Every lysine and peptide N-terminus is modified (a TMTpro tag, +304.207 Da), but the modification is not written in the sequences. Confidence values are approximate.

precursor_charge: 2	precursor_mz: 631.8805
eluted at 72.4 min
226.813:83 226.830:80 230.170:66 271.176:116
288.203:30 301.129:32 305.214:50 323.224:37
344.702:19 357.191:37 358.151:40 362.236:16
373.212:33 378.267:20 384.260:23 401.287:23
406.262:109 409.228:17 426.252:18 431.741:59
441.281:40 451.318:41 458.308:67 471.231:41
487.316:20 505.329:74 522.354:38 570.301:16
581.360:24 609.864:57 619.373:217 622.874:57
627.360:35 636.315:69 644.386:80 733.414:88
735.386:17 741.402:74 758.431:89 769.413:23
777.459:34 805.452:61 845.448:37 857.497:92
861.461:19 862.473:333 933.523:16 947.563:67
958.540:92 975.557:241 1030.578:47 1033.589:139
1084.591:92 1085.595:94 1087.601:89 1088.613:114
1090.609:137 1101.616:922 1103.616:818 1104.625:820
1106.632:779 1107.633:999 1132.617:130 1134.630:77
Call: TVNWGLIR
Estimated confidence: weak, 50%
Other contenders: TVNWGLLR (very weak, 25%); TVNWGILR (very weak, 25%)
Measured neutral mass: 1261.746 Da
Ion assignments (best match):
m/z 271.176: y2-NH3
m/z 288.203: y2
m/z 305.214: tag ion
m/z 357.191: internal WGL
m/z 358.151: internal NWG
m/z 378.267: a1
m/z 384.260: y3-NH3
m/z 401.287: y3
m/z 406.262: b1
m/z 441.281: y4-NH3
m/z 458.308: y4
m/z 471.231: internal NWGL
m/z 487.316: b2-H2O
m/z 505.329: b2
m/z 619.373: b3
m/z 622.874: parent-H2O^2+
m/z 627.360: y5-NH3
m/z 644.386: y5
m/z 741.402: y6-NH3
m/z 758.431: y6
m/z 777.459: a4
m/z 805.452: b4
m/z 845.448: b5-NH3
m/z 857.497: y7
m/z 862.473: b5
m/z 947.563: a6
m/z 975.557: b6

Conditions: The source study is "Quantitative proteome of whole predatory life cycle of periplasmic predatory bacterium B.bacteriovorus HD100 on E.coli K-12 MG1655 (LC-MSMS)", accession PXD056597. The sample derives from Bdellovibrio bacteriovorus HD100. Sample conditions: strain: HD100 and K-12 MG1655; material: cell pellet; genotype: wild type; medium: Ca/HEPES buffer. Digestion enzyme: trypsin. Mass spectrometer: Orbitrap Fusion Lumos.